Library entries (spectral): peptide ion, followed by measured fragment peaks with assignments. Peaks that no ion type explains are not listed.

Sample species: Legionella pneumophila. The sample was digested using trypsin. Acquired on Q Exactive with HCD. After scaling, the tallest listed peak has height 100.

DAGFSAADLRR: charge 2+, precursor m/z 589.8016
112.087	7	immonium R-NH3
120.081	41	immonium F
159.076	19	a2
175.119	43	y1
187.071	20	b2
235.108	3	internal FS
244.093	36	b3
292.129	3	internal GFS
345.141	3	internal SAAD
351.206	4	y6++
363.166	12	a4
391.161	7	b4
394.722	8	y7++
427.278	6	y3-NH3
444.304	31	y3
468.257	7	y8++
478.193	5	b5
496.767	17	y9++
523.280	5	y10-H2O++
531.219	3	b6-H2O
532.286	100	y10++
542.305	8	y4-NH3
549.230	4	b6
559.331	4	y4
580.794	11	parent-H2O++
581.288	10	parent-NH3++
613.341	11	y5-NH3
620.267	3	b7
630.369	4	y5
683.394	3	y6-H2O
684.379	12	y6-NH3
701.406	4	y6
735.294	3	b8
770.427	7	y7-H2O
771.410	22	y7-NH3
788.438	9	y7
918.480	4	y8-NH3
975.500	6	y9-NH3
1004.480	10	b10
Assignment confidence: near certain, 99%

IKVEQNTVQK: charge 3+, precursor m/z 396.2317
101.071	11	immonium Q
102.055	12	immonium E
129.102	100	y1-H2O
130.086	13	y1-NH3
147.113	20	y1
242.186	8	b2
257.161	11	y2-H2O
258.145	22	y2-NH3
275.172	15	y2
341.255	5	b3
357.177	4	internal VEQ
374.240	17	y3
452.287	5	b4-H2O
475.288	16	y4
528.294	6	y9-H2O++
528.788	8	y9-NH3++
537.302	6	y9++
571.320	4	y5-H2O
572.304	5	y5-NH3
589.331	9	y5
598.356	3	b5
700.363	4	y6-NH3
717.390	3	y6
828.421	3	y7-H2O
829.403	6	y7-NH3
Assignment confidence: near certain, 99%

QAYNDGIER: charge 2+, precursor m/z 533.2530
101.071	9	a1
136.076	100	immonium Y
172.108	15	a2
175.119	19	y1
182.093	27	b2-H2O
183.076	6	b2-NH3
200.103	11	b2
250.119	3	internal YN-CO
278.113	7	internal YN
287.135	5	y2-NH3
304.161	14	y2
345.156	3	b3-H2O
346.140	4	b3-NH3
363.166	4	b3
393.141	2	internal YND
417.245	6	y3
459.199	2	b4-H2O
474.267	51	y4
524.247	30	parent-H2O++
571.283	2	y5-H2O
574.225	10	b5-H2O
575.209	2	b5-NH3
589.294	23	y5
631.247	2	b6-H2O
685.326	1	y6-H2O
686.311	12	y6-NH3
703.338	37	y6
744.333	2	b7-H2O
849.372	4	y7-NH3
866.401	48	y7
873.375	1	b8-H2O
937.437	11	y8
Assignment confidence: near certain, 99%